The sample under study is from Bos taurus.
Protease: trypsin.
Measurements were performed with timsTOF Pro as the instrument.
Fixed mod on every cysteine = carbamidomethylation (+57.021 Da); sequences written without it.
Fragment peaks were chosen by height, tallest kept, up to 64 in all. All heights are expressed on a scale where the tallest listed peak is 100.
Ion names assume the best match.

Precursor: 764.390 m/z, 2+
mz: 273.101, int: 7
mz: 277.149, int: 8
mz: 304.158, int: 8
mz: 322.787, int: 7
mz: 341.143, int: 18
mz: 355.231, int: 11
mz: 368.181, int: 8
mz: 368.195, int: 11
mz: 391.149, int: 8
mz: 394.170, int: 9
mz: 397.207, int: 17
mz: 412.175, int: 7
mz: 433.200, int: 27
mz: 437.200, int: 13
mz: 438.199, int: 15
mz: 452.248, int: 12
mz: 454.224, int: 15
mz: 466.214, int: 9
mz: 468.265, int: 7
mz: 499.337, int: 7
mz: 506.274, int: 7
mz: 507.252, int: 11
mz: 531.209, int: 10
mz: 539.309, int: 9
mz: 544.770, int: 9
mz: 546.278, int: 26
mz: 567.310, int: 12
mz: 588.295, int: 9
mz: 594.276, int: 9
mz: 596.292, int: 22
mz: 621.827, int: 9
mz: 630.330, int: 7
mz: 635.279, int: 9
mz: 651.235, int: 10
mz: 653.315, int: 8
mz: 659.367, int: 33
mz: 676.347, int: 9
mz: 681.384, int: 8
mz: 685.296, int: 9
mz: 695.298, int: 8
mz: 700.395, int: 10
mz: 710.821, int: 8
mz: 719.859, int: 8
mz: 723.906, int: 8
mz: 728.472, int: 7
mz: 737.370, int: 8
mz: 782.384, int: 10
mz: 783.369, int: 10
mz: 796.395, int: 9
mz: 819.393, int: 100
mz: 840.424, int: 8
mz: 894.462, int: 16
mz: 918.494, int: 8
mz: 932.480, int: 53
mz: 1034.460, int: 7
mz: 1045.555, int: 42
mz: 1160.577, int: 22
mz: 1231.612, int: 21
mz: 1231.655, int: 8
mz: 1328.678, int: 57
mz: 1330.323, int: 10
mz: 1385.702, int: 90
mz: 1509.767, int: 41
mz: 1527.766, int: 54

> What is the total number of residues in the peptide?
Residues: 14.

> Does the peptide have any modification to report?
No modifications to list.

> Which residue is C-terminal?
Arginine, i.e. R.

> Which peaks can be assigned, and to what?
304.158 y2; 433.200 y3; 546.278 y4; 659.367 y5; 819.393 y6; 932.480 y7; 1045.555 y8; 1160.577 y9; 1231.612 y10; 1328.678 y11; 1385.702 y12; 368.195 b5; 596.292 b7; 719.859 y13-H2O^2; 1527.766 precursor; 341.143 GPAD internal; 397.207 PADL internal

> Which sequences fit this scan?
#1 AAGPADLLCLLEER (confidence 99%)

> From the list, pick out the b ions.
b5 and b7.

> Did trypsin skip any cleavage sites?
None.